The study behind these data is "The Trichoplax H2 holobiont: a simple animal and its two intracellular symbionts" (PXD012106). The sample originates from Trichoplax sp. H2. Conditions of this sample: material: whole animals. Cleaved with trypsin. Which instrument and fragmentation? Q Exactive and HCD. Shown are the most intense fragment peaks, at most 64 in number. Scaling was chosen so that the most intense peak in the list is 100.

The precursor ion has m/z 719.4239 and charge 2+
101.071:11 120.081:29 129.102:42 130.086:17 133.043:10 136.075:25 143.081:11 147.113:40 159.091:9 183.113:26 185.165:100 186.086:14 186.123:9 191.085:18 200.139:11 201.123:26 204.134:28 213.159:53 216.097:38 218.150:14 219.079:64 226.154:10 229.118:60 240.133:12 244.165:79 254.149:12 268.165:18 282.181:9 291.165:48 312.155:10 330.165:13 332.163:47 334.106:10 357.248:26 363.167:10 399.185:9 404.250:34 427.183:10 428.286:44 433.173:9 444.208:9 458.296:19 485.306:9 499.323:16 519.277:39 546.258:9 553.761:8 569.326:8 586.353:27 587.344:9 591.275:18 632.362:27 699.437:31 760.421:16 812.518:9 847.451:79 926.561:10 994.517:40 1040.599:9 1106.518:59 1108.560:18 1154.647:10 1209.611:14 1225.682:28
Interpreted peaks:
y1 +K: 147.113
y2 +P: 244.165
y3 +L: 357.248
y4 +Q: 485.306
y5 +T: 586.353
y6 +L: 699.437
y7 +L: 812.518
y8 +N: 926.561
y9 +N: 1040.599
y10 +N: 1154.647
y11 +A: 1225.682
b2 +LV: 213.159
y1-H2O: 129.102
y1-NH3: 130.086
y2-H2O: 226.154
y5-NH3: 569.326
a2: 185.165
immonium Q: 101.071
Best hit: LVANNNLLTQLPK
Assignment confidence: 0.99
Lower-ranked matches: nothing close
PTMs: none
Chemical formula: C64H112N18O19
Explained intensity: 33%
Cleavages seen: 11 of 12
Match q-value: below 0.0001
Probably co-isolated: LDTNFSQIDLSGK (2+), giving y2 204.134, b2 229.118, y3 291.165, b3 330.165, y4 404.250, b4 444.208, y5 519.277, b5 591.275, y6 632.362, y7 760.421, y8 847.451, y9 994.517, y10 1108.560, y11 1209.611